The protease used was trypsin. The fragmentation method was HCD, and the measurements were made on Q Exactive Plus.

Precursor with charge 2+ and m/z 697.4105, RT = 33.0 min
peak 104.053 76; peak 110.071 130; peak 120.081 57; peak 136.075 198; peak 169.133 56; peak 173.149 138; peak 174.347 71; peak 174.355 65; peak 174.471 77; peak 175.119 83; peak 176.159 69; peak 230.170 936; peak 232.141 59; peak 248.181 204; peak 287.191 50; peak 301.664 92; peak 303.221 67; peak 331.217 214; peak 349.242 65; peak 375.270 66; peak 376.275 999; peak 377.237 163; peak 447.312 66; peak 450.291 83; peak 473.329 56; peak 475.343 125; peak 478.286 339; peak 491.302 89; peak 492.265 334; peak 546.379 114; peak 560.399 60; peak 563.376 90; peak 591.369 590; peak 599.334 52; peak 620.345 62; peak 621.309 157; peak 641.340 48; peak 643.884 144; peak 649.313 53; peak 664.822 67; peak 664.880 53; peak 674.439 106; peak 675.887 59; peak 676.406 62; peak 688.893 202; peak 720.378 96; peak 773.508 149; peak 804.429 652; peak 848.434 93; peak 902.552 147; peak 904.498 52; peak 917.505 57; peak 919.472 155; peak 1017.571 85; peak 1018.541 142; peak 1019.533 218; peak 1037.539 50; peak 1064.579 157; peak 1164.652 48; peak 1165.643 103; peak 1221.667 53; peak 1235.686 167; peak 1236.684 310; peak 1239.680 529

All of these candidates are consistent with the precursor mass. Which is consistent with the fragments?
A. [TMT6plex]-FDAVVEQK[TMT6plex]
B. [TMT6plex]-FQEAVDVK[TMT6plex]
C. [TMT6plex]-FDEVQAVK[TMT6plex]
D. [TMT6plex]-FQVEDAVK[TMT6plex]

C, which is [TMT6plex]-FDEVQAVK[TMT6plex]. How many b and y ions match? 6 for A, 6 for B, 14 for C and 8 for D.

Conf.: firm
Annotation: {"imm. F": 120.081, "cleaved tag": 230.170, "a1": 349.242, "y1": 376.275, "b1": 377.237, "y2": 475.343, "b2": 492.265, "y3": 546.379, "b3": 621.309, "y4": 674.439, "parent-NH3^2+": 688.893, "b4": 720.378, "y5": 773.508, "b5": 848.434, "y6": 902.552, "b6": 919.472, "y7": 1017.571, "b7": 1018.541}